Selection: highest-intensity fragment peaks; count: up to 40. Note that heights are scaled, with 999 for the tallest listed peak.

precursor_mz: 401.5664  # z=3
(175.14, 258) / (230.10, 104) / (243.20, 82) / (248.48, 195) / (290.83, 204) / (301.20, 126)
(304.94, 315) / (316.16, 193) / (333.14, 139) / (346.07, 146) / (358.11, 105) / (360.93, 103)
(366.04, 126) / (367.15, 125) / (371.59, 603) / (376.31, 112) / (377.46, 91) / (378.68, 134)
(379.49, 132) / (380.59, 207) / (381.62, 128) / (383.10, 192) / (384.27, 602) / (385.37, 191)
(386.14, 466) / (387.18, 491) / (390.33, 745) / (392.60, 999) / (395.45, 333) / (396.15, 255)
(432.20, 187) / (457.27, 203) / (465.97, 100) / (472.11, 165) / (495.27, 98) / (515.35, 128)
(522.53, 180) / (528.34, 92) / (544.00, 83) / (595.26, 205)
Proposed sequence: [TMT6plex]-HQLYVASR
Assignment confidence: confident
Other candidates: none in contention
Mods: a TMT 6/10/11-plex tag on the N-terminus; Molecular formula: C51[13C]4H88N15[15N]O14; Theoretical neutral mass: 1201.6770 Da; From protein: Semaphorin-3B (SEMA3B, Q13214); Species: Homo sapiens; Residues the ladder does not order: H1-Q2, A6-S7
Annotation: 386.14 -> b4++, 395.45 -> prec-H2O+++, 304.94 -> b3++, 175.14 -> y1+, 595.26 -> y5+, 316.16 -> y3-NH3+, 432.20 -> y4+, 333.14 -> y3+, 495.27 -> b2+

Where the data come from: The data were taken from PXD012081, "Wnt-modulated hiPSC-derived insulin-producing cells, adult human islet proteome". The sample material stems from Homo sapiens. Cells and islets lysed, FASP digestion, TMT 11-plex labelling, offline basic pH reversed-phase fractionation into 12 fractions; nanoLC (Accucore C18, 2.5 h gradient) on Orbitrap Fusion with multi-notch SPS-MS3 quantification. Experimental condition: run type: fraction series; material: hiPSC-derived pancreatic endocrine cells and adult pancreatic islets (mixed in TMT pool); extract: basic pH reversed-phase peptide fraction. The digesting enzyme was trypsin. The measurements used Orbitrap Fusion as the mass spectrometer and CID for fragmentation. The fragment scans are low resolution (about ±0.5 m/z).